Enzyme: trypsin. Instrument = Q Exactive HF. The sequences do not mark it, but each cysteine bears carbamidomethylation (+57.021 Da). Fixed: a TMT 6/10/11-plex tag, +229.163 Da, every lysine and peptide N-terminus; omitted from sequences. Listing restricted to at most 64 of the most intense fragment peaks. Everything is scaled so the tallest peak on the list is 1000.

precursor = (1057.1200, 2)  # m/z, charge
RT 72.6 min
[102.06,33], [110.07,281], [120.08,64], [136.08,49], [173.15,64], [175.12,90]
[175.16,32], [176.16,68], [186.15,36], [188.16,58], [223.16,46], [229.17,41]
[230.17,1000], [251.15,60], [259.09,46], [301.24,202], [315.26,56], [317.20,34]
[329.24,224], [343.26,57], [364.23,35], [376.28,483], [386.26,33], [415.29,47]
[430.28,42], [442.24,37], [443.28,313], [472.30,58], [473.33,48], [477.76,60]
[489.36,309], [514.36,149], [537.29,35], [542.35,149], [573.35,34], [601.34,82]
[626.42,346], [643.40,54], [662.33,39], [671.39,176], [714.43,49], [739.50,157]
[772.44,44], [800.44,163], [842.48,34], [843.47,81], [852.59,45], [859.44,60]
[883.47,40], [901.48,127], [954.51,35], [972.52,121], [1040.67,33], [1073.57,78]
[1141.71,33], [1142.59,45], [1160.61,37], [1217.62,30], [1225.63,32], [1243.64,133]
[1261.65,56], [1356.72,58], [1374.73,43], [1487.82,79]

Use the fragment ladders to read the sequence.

Precursor (2+) at m/z 1057.1200: neutral mass 2112.225 Da.

Take water plus a proton (19.018) as the start and read the y series from the C-terminus:
y1 376.28: +357.26 = K(+229.16)
y2 489.36: +113.08 = L/I
y3 626.42: +137.06 = H
y4 739.50: +113.08 = L/I
y5 852.59: +113.09 = L/I
y7 1040.67: +188.08 = possibly G + M, or S + T
y8 1141.71: +101.04 = T
The last y ion falls 971.52 short of MH+, which corresponds to an unassigned stretch

The b series is read from the N-terminus and starts from a proton (1.007):
b1 329.24: +328.23 = V with the terminal +229.16
b2 443.28: +114.04 = N
b3 542.35: +99.07 = V
b4 671.39: +129.04 = E
b5 800.44: +129.05 = E
b6 901.48: +101.04 = T
b7 972.52: +71.04 = A
b8 1073.57: +101.05 = T
b9 1160.61: +87.04 = S
b10 1261.65: +101.04 = T
b11 1374.73: +113.08 = L/I
b12 1487.82: +113.09 = L/I
From the last b ion to the whole peptide (MH+ - H2O): 607.40 = an unassigned stretch

Match: VNVEETATSTILHIK, calculated mass 2112.220 Da. These steps cannot tell L from I.

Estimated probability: 99%
What each peak is:
mz,ion
102.06,immonium E
110.07,immonium H
223.16,internal LH-CO
230.17,cleaved tag
251.15,internal LH
259.09,internal EE
301.24,a(1)
329.24,b(1)
364.23,internal ILH
376.28,y(1)
415.29,a(2)
443.28,b(2)
489.36,y(2)
514.36,a(3)
542.35,b(3)
626.42,y(3)
643.40,a(4)
671.39,b(4)
739.50,y(4)
772.44,a(5)
800.44,b(5)
852.59,y(5)
883.47,b(6)-H2O
901.48,b(6)
954.51,b(7)-H2O
972.52,b(7)
1040.67,y(7)
1073.57,b(8)
1141.71,y(8)
1142.59,b(9)-H2O
1160.61,b(9)
1243.64,b(10)-H2O
1261.65,b(10)
1356.72,b(11)-H2O
1374.73,b(11)
1487.82,b(12)